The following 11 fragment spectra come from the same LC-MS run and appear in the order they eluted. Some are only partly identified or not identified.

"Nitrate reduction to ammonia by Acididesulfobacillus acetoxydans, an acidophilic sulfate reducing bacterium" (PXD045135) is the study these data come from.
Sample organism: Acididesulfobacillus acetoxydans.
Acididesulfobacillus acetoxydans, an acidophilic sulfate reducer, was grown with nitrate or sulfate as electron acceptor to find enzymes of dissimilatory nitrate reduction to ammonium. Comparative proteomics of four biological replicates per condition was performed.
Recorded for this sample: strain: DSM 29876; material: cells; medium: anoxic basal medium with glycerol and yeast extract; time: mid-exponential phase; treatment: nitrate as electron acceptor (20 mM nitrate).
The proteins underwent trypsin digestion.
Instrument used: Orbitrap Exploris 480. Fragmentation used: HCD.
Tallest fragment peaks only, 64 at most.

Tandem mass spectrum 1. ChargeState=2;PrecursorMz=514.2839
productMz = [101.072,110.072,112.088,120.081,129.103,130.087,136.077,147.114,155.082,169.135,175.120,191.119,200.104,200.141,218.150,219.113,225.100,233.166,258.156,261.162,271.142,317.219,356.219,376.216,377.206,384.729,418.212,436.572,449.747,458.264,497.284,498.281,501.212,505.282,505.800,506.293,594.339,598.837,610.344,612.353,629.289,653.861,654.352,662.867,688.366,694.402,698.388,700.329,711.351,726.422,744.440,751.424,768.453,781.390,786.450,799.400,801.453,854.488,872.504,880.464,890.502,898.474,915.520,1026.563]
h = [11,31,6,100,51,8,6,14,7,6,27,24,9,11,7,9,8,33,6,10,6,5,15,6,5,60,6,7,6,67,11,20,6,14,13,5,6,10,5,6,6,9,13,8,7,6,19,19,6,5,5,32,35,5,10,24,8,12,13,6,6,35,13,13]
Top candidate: HSFEPIVAK (very high)
Chemical formula: C48H74N12O13
Fragment matches: 120.081 immonium F | 129.103 y_1-H2O | 110.072 immonium H | 505.282 parent-H2O²⁺ | 147.114 y_1 | 200.141 y_2-H2O | 786.450 y_7-NH3 | 225.100 b_2 | 130.087 y_1-NH3 | 218.150 y_2 | 711.351 b_6 | 890.502 y_8 | 501.212 b_4 | 317.219 y_3
Likely interfering peptide: FAQAVKVVADHTEK/3 at m/z 514.95, with 219.113 b_2 | 377.206 y_3 | 418.212 b_4 | 629.289 y_5 | 700.329 y_6 | 744.440 b_7 | 799.400 y_7 | 898.474 y_8 | 1026.563 y_9

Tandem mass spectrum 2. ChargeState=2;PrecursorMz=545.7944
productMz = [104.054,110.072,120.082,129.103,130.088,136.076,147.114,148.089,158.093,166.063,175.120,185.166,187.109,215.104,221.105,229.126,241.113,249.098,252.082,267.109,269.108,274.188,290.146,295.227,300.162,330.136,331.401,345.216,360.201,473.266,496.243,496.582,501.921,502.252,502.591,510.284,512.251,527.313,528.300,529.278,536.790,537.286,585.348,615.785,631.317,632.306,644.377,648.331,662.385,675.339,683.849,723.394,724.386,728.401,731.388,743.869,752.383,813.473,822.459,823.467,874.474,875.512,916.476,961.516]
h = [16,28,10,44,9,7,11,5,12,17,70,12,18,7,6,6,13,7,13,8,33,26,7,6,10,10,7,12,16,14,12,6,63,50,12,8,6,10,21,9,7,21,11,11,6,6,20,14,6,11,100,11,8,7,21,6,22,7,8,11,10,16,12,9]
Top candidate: AGAFRLDANR (low)
Fragment matches: 175.120 y_1 | 731.388 b_7 | 537.286 parent-NH3²⁺ | 360.201 y_3 | 916.476 b_9 | 158.093 y_1-NH3 | 120.082 immonium F | 536.790 parent-H2O²⁺

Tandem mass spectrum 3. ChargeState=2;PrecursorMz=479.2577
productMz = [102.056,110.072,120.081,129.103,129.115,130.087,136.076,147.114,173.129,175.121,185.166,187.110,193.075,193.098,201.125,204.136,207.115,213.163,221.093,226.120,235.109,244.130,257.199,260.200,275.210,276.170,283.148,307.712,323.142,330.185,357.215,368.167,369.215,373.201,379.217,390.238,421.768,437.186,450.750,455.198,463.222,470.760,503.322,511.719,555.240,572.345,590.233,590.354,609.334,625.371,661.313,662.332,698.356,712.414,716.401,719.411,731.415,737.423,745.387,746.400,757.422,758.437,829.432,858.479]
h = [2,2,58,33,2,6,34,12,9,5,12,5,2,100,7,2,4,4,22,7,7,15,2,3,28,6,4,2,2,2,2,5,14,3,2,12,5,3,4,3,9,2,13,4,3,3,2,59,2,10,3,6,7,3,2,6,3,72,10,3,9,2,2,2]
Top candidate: GYFSIDKK (very high)
Chemical formula: C45H68N10O13
Fragment matches: 193.098 a_2 | 737.423 y_6 | 590.354 y_5 | 120.081 immonium F | 136.076 immonium Y | 129.103 y_1-H2O | 275.210 y_2 | 221.093 b_2 | 244.130 int. DK | 369.215 y_6²⁺ | 503.322 y_4 | 390.238 y_3 | 147.114 y_1 | 463.222 int. FSID | 173.129 int. SI-CO | 235.109 int. FS | 201.125 int. SI | 719.411 y_6-H2O | 130.087 y_1-NH3 | 368.167 b_3 | 450.750 y_7²⁺ | 207.115 int. FS-CO | 437.186 b_4-H2O | 455.198 b_4 | 572.345 y_5-H2O | 257.199 y_2-H2O | 357.215 int. IDK

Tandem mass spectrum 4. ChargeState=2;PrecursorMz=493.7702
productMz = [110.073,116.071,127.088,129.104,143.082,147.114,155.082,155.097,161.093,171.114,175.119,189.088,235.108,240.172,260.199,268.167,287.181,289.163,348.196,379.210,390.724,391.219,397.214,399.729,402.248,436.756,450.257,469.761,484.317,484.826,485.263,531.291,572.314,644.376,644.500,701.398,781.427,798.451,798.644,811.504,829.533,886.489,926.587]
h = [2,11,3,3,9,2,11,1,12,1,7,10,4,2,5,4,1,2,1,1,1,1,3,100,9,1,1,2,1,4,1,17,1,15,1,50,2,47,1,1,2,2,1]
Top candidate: STPGLELNR (very high)
Chemical formula: C41H71N13O15
Fragment matches: 399.729 y_7²⁺ | 701.398 y_6 | 798.451 y_7 | 531.291 y_4 | 644.376 y_5 | 161.093 a_2 | 155.082 int. PG | 189.088 b_2 | 402.248 y_3 | 175.119 y_1 | 268.167 int. PGL | 127.088 int. PG-CO | 289.163 y_2 | 781.427 y_7-NH3 | 391.219 y_7-NH3²⁺ | 171.114 int. GL | 450.257 y_8²⁺ | 390.724 y_7-H2O²⁺

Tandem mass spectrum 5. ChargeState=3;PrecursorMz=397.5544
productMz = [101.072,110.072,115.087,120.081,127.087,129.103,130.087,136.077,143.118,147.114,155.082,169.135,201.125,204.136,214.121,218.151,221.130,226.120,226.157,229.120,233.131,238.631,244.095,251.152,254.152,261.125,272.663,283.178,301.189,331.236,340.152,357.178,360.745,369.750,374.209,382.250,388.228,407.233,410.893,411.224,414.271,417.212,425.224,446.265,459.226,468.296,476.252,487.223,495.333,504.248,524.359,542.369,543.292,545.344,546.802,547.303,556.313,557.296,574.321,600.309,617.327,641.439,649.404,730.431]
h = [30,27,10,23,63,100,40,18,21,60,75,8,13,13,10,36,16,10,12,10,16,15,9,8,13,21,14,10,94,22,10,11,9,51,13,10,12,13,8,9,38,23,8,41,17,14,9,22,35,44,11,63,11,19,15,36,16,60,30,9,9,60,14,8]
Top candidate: DKPYLQDLAK (very high)
Chemical formula: C54H87N13O17
Fragment matches: 129.103 y_1-H2O | 147.114 y_1 | 557.296 y_5-NH3 | 504.248 b_4 | 446.265 y_4 | 130.087 y_1-NH3 | 218.151 y_2 | 574.321 y_5 | 101.072 immonium Q | 331.236 y_3 | 487.223 b_4-NH3 | 136.077 immonium Y | 556.313 y_5-H2O | 201.125 y_2-NH3 | 374.209 int. PYL | 357.178 int. LQD | 226.120 b_2-H2O | 476.252 a_4 | 617.327 b_5 | 600.309 b_5-NH3

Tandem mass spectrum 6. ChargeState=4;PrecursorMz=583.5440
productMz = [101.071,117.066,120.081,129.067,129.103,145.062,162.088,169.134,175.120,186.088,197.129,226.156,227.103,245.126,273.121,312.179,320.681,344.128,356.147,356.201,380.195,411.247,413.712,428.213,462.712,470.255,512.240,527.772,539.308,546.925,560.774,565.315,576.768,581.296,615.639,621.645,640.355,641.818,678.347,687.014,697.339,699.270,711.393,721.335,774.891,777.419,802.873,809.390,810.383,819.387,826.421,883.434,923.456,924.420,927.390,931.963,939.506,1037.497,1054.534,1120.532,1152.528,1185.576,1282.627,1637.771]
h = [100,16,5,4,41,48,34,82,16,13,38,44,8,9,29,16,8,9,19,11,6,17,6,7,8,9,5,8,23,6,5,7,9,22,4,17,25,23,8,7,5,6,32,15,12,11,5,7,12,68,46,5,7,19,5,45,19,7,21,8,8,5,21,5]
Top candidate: SGQPVPKPEEPMDLDATQVHR (very high)
Chemical formula: C99H159N29O34S
Fragment matches: 101.071 immonium Q | 169.134 int. PV-CO | 819.387 y_14²⁺ | 145.062 b_2 | 826.421 y_7 | 931.963 y_16²⁺ | 226.156 int. PK | 197.129 int. PV | 711.393 y_6 | 273.121 b_3 | 640.355 y_5 | 539.308 y_4 | 641.818 y_11²⁺ | 581.296 int. PKPEE | 1054.534 y_9 | 1282.627 y_11 | 939.506 y_8 | 356.147 int. PEE | 621.645 y_16³⁺ | 411.247 y_3 | 312.179 y_2 | 117.066 a_2 | 175.120 y_1 | 186.088 int. GQ | 810.383 y_14-H2O²⁺ | 356.201 y_6²⁺ | 245.126 a_3 | 344.128 int. PMD | 470.255 y_8²⁺ | 227.103 int. PE | 678.347 int. PKPEEP | 527.772 y_9²⁺ | 320.681 y_5²⁺ | 809.390 y_7-NH3 | 687.014 y_18³⁺ | 428.213 y_11³⁺ | 1037.497 y_9-NH3 | 923.456 y_16-NH3²⁺ | 699.270 int. PEEPMD | 413.712 y_7²⁺ | 1185.576 y_10 | 883.434 y_15²⁺ | 697.339 y_12-H2O²⁺ | 1637.771 y_14

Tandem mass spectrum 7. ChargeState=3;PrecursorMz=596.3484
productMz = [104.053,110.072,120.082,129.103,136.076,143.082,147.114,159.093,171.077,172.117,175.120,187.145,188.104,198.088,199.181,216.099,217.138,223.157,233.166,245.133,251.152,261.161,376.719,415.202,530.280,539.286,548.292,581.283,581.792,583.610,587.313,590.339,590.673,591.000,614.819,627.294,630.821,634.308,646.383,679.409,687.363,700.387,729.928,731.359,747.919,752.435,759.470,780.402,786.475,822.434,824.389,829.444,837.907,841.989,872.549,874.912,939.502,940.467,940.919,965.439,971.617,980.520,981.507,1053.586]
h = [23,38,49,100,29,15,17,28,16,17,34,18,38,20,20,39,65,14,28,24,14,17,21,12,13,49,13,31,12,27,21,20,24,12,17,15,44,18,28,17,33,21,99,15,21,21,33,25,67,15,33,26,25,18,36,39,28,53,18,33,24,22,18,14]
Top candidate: NTITEEKVLLEELKK (very high)
Chemical formula: C79H139N19O27
Fragment matches: 129.103 y_1-H2O | 729.928 y_12²⁺ | 786.475 y_13²⁺ | 216.099 b_2 | 188.104 a_2 | 872.549 y_7 | 759.470 y_6 | 646.383 y_5 | 590.673 parent-NH3³⁺ | 971.617 y_8 | 700.387 b_12²⁺ | 747.919 b_13-H2O²⁺ | 198.088 b_2-H2O | 590.339 parent-H2O³⁺ | 147.114 y_1 | 679.409 y_11²⁺

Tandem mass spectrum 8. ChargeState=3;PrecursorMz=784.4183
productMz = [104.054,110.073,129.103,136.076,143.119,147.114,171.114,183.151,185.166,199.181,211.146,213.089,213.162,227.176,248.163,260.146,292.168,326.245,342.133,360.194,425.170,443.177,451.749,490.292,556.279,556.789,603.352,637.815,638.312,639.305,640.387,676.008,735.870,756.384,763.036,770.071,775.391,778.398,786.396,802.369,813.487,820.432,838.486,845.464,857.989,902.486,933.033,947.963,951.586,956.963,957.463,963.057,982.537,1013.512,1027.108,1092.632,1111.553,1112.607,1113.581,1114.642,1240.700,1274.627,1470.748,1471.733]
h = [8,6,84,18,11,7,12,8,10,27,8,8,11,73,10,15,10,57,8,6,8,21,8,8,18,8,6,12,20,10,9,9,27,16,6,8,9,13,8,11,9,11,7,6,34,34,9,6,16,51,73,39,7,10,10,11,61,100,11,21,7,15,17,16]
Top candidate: LLVLPDETPVYPGHGESTTIGR (high)
Chemical formula: C105H167N27O34
Fragment matches: 227.176 b_2 | 957.463 y_9 | 1111.553 y_11 | 326.245 b_3 | 956.963 y_18²⁺ | 735.870 y_14²⁺ | 199.181 a_2 | 443.177 int. PDET | 556.279 y_11²⁺ | 136.076 immonium Y | 1470.748 y_14 | 1274.627 y_12 | 778.398 parent-H2O³⁺ | 637.815 y_12²⁺ | 171.114 int. IG | 213.162 int. LV | 143.119 int. IG-CO | 639.305 int. PDETPV | 185.166 int. LV-CO | 1013.512 y_19²⁺ | 676.008 y_19³⁺ | 213.089 int. PD | 786.396 y_15²⁺ | 342.133 int. PDE | 183.151 int. LP-CO | 211.146 int. LP | 1240.700 b_11 | 947.963 y_18-H2O²⁺ | 110.073 immonium H | 360.194 int. PVY

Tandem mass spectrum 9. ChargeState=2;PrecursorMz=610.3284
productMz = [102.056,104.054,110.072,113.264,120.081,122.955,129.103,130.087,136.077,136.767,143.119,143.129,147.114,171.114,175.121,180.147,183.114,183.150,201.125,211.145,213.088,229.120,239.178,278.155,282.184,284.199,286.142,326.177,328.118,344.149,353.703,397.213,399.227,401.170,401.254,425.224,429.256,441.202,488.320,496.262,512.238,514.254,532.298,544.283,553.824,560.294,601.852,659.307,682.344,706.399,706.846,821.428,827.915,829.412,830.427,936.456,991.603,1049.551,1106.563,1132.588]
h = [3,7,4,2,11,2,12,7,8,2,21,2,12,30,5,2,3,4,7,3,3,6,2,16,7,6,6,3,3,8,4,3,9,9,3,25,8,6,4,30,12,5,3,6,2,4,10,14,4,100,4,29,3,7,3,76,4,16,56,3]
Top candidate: LGIDDPIAFMK (very high)
Chemical formula: C56H90N12O16S
Fragment matches: 706.399 y_6 | 936.456 y_8 | 1106.563 y_10 | 171.114 b_2 | 496.262 y_4 | 821.428 y_7 | 425.224 y_3 | 143.119 a_2 | 278.155 y_2 | 147.114 y_1 | 129.103 y_1-H2O | 120.081 immonium F | 399.227 b_4 | 401.170 int. GIDD | 344.149 int. IDD | 429.256 int. PIAF | 282.184 int. PIA | 201.125 int. ID-CO | 104.054 immonium M | 130.087 y_1-NH3 | 441.202 int. IDDP | 229.120 int. ID | 284.199 b_3 | 286.142 int. GID | 514.254 b_5 | 183.150 int. PI-CO | 560.294 int. PIAFM | 353.703 y_6²⁺ | 213.088 int. DP | 211.145 int. PI | 397.213 int. DPIA | 328.118 int. DDP

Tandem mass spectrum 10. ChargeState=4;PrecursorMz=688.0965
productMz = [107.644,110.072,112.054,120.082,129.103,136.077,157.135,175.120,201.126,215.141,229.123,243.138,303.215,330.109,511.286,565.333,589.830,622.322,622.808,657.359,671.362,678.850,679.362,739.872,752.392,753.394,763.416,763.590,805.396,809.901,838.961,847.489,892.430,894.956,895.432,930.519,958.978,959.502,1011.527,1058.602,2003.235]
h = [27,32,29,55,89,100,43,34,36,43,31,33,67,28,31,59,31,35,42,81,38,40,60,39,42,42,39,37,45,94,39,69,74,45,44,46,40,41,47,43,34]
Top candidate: EVAQELYGAGIDFLTMGNHVWDKR (high)
Chemical formula: C123H185N33O37S
Fragment matches: 136.077 immonium Y | 809.901 y_13²⁺ | 303.215 y_2 | 120.082 immonium F | 1011.527 y_8 | 894.956 y_15²⁺ | 752.392 y_12²⁺ | 958.978 y_17²⁺ | 678.850 y_11²⁺ | 201.126 a_2 | 175.120 y_1 | 110.072 immonium H | 229.123 b_2

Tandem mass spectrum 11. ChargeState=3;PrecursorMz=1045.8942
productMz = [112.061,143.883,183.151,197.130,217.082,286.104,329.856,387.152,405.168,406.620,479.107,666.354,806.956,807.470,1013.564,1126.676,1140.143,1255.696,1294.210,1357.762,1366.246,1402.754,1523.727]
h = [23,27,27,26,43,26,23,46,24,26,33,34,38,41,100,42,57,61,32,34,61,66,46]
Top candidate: TDSTPVEQPKPTAGNPLFEIYSLFLDKK (low)
Fragment matches: 1013.564 y_8 | 1402.754 y_11 | 1255.696 y_10 | 1366.246 y_24²⁺ | 387.152 b_4-H2O | 1523.727 b_15 | 217.082 b_2 | 806.956 y_13²⁺ | 286.104 b_3-H2O | 197.130 int. PV | 405.168 b_4